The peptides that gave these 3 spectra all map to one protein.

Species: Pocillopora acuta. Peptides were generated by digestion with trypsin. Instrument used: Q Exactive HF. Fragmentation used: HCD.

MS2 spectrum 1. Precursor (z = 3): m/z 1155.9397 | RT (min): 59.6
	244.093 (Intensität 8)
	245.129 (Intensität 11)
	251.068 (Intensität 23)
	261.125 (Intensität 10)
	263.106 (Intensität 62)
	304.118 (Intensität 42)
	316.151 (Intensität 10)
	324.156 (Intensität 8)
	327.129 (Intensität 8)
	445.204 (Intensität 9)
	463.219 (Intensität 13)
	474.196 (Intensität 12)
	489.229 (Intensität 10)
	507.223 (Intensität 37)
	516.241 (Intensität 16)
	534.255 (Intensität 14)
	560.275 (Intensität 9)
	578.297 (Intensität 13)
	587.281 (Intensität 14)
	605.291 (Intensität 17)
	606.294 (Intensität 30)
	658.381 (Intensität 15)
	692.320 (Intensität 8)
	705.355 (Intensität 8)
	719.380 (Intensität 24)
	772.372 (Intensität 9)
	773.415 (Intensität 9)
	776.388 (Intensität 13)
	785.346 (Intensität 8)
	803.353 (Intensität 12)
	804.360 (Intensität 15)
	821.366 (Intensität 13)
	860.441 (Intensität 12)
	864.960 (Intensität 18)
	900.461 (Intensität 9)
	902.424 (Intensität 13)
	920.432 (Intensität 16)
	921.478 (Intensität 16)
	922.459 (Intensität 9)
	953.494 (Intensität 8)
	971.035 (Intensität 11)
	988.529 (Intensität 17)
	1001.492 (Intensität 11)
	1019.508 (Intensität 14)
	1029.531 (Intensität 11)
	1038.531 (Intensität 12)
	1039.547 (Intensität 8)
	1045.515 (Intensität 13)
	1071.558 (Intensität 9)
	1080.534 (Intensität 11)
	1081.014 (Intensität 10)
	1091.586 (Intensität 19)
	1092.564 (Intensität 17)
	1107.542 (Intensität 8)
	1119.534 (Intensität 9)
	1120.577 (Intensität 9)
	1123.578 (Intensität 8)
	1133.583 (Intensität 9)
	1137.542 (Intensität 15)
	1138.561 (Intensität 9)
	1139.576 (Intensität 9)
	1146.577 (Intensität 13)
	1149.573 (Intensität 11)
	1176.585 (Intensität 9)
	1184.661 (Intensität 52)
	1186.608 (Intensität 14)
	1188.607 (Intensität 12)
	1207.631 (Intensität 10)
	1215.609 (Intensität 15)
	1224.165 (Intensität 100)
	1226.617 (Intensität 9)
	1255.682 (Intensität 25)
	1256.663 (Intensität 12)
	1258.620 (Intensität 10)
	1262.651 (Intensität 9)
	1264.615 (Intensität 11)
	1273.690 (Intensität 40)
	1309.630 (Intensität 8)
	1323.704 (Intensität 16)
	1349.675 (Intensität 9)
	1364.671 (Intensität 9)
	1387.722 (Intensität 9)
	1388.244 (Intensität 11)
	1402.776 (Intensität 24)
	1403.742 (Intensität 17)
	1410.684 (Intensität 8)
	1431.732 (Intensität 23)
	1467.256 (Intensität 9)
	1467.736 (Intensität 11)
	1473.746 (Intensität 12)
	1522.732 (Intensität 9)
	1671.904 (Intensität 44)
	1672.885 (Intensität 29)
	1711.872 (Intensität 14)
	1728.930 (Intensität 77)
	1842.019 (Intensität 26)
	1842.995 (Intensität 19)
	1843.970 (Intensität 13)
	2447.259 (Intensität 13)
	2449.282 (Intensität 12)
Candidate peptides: {"SFLDAASEVVPFFDVLGPTAFAPVKSDINGNIK": 0.99}
What each peak is:
  245.129 int. PF
  316.151 int. SEV
  445.204 b4-18
  463.219 b4
  507.223 int. PFFD
  516.241 b5-18
  534.255 b5
  587.281 b6-18
  605.291 b6
  606.294 int. PFFDV
  658.381 y6
  692.320 b7
  773.415 y7
  803.353 b8-18
  821.366 b8
  860.441 y8
  864.960 y17^2
  902.424 b9-18
  920.432 b9
  971.035 y19^2
  988.529 y9
  1001.492 b10-18
  1019.508 b10
  1184.661 y11
  1224.165 y23^2
  1255.682 y12
  1273.690 y24^2
  1387.722 y26^2
  1402.776 y13
  1410.684 b13
  1671.904 y16
  1711.872 y17-17
  1728.930 y17
  1842.019 y18
  2447.259 y23

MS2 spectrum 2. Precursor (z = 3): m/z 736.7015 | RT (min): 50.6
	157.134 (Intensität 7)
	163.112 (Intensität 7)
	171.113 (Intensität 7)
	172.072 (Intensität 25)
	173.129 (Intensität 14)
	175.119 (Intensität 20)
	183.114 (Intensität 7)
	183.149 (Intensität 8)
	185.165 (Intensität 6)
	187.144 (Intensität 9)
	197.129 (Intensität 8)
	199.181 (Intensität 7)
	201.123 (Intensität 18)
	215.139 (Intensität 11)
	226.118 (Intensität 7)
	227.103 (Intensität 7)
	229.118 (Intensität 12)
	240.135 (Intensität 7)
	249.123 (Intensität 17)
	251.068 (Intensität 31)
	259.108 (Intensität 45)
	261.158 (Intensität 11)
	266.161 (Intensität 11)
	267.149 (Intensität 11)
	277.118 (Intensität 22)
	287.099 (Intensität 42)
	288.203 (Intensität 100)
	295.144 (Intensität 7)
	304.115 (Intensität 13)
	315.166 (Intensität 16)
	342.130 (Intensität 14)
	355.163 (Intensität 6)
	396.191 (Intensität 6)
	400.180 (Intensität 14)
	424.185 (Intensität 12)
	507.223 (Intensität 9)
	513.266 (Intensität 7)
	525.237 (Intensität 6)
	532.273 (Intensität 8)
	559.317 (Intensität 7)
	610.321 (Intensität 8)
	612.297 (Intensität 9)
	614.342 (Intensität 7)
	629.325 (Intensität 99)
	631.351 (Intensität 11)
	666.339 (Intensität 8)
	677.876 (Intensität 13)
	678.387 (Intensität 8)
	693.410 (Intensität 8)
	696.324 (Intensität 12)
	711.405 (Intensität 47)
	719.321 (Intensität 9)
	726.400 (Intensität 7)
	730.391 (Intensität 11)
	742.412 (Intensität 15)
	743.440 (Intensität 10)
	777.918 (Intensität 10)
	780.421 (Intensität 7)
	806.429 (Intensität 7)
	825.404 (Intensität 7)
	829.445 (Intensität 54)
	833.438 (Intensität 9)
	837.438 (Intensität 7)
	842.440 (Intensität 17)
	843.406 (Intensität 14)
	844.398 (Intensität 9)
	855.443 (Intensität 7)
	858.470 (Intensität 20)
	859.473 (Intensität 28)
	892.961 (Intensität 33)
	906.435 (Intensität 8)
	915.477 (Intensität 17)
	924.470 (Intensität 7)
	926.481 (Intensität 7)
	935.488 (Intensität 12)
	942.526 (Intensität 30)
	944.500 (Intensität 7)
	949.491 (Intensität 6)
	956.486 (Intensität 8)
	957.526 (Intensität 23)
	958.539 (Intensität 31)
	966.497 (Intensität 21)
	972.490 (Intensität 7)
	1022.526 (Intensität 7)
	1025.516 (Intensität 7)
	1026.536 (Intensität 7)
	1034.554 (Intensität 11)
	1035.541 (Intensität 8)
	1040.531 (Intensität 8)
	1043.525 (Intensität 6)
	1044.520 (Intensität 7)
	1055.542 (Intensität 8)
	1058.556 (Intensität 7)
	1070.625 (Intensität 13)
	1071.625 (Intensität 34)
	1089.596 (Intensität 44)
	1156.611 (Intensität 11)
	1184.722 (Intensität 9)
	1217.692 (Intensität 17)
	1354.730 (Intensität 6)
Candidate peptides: {"[+42.0106]-SFFTEAEHKFLSIPEDIR": 0.99}
What each peak is:
  173.129 int. LS-28
  175.119 y1
  183.114 int. LS-18
  201.123 int. LS
  227.103 int. PE
  229.118 int. DI
  249.123 a2
  259.108 b2-18
  261.158 int. FL
  266.161 int. HK
  267.149 int. FF-28
  277.118 b2
  288.203 y2
  295.144 int. FF
  315.166 y5^2
  342.130 int. PED
  396.191 a3
  424.185 b3
  507.223 b4-18
  525.237 b4
  532.273 y4
  612.297 y5-17
  629.325 y5
  677.876 y11^2
  742.412 y6
  777.918 y13^2
  829.445 y7
  833.438 y14-18^2
  842.440 y14^2
  892.961 y15^2
  942.526 y8
  966.497 y16^2
  1089.596 y9
  1217.692 y10

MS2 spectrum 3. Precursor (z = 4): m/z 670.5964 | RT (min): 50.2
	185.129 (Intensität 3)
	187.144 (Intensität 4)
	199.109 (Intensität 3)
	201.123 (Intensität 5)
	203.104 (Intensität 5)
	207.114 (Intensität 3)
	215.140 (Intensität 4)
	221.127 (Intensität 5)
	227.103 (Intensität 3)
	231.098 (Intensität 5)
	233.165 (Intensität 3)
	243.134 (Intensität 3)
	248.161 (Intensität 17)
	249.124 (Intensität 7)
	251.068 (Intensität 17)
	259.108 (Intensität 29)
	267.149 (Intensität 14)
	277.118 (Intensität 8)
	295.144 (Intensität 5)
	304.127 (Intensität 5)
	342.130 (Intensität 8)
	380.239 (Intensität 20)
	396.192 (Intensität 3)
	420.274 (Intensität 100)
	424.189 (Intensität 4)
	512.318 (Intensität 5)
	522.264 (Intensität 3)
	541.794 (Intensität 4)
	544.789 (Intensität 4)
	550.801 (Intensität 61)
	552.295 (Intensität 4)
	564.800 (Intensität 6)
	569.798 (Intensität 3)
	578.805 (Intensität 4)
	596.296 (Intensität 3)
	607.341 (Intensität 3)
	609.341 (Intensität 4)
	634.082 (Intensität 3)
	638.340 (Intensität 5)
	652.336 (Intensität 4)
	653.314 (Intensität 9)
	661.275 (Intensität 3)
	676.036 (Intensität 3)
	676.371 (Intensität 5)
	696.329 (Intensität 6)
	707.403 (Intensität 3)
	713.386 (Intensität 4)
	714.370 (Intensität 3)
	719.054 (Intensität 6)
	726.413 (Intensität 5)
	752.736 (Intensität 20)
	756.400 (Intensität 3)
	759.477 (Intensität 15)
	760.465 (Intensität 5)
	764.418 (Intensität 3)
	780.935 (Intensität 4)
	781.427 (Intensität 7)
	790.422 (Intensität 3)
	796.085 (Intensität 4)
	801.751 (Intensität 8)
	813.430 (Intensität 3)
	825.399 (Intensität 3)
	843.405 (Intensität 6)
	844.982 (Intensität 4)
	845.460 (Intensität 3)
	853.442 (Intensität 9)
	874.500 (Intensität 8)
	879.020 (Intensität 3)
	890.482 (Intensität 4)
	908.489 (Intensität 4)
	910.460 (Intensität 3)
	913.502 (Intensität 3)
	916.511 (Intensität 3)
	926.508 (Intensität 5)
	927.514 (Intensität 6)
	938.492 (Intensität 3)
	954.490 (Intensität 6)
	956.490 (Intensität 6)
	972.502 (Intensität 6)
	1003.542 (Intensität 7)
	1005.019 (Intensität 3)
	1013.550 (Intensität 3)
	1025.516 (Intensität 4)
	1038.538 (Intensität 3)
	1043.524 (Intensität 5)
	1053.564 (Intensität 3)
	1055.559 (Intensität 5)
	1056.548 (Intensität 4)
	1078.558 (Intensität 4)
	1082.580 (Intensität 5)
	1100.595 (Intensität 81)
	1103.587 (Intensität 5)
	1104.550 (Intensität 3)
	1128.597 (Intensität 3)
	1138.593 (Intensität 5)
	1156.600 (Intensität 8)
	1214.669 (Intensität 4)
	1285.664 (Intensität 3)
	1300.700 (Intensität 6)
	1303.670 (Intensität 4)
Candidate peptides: {"[+42.0106]-SFFTEAEHKFLSIPEDIRIETK": 0.99}
What each peak is:
  199.109 int. PE-28
  201.123 int. LS
  203.104 int. TE-28
  215.140 int. IE-28
  227.103 int. PE
  231.098 int. TE
  243.134 int. IE
  248.161 y2
  249.124 a2
  259.108 b2-18
  267.149 int. FF-28
  277.118 b2
  295.144 int. FF
  342.130 int. PED
  380.239 y6^2
  396.192 a3
  424.189 b3
  512.318 int. IRIE
  541.794 y9-18^2
  550.801 y9^2
  564.800 y19^4
  607.341 y10^2
  609.341 y15^3
  638.340 y21^4
  676.036 y17^3
  676.371 y17^3 13C
  707.403 y12^2
  719.054 y18^3
  752.736 y19^3
  759.477 y6
  780.935 y13^2
  801.751 y20^3
  844.982 y14^2
  874.500 y7
  913.502 y15^2
  1003.542 y8
  1013.550 y17^2
  1082.580 y9-18
  1100.595 y9
  1128.597 y19^2
  1300.700 y11

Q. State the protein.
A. Glycolipid transfer protein domain-containing protein (pdam_00009637, A0A3M6U0C3, Pocillopora damicornis).

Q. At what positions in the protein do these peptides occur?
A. SFFTEAEHKFLSIPEDIR (2-19), SFFTEAEHKFLSIPEDIRIETK (2-23), SFLDAASEVVPFFDVLGPTAFAPVKSDINGNIK (24-56).

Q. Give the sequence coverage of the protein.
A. 55 of its 203 residues (27%).